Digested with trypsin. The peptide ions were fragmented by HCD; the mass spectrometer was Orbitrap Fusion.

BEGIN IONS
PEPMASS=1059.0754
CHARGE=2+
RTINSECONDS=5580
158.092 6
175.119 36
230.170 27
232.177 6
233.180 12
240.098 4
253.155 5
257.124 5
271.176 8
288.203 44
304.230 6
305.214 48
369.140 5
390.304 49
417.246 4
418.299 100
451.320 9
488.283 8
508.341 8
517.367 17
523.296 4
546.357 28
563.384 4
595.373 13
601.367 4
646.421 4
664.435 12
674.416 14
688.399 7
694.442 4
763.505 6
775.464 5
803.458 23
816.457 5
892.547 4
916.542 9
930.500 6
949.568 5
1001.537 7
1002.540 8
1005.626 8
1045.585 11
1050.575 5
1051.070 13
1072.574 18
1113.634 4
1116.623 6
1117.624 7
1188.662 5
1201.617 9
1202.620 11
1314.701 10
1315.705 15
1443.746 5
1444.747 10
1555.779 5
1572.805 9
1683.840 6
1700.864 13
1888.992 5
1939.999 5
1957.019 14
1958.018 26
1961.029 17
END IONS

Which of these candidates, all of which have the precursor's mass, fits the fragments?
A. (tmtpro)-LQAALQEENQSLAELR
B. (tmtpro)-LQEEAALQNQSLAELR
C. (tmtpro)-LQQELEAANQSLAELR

The peptide is (tmtpro)-LQQELEAANQSLAELR (C). b and y ions matched to peaks: 10 for A, 10 for B and 20 for C.

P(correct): 99%
Interpreted peaks: y1-17 = 158.09, y1 = 175.12, QQ internal = 257.12, y2-17 = 271.18, y2 = 288.20, intact tag = 305.21, a1 = 390.30, y3 = 417.25, b1 = 418.30, y4 = 488.28, b2 = 546.36, y5 = 601.37, a3 = 646.42, b3 = 674.42, y6 = 688.40, a4 = 775.46, b4 = 803.46, y7 = 816.46, b5 = 916.54, y8 = 930.50, y9 = 1001.54, y9 isotope = 1002.54, b6 = 1045.59, parent-17^2 = 1050.58, parent-17^2 isotope = 1051.07, y10 = 1072.57, b7 = 1116.62, b7 isotope = 1117.62, y11 = 1201.62, y11 isotope = 1202.62, y12 = 1314.70, y12 isotope = 1315.71, y13 = 1443.75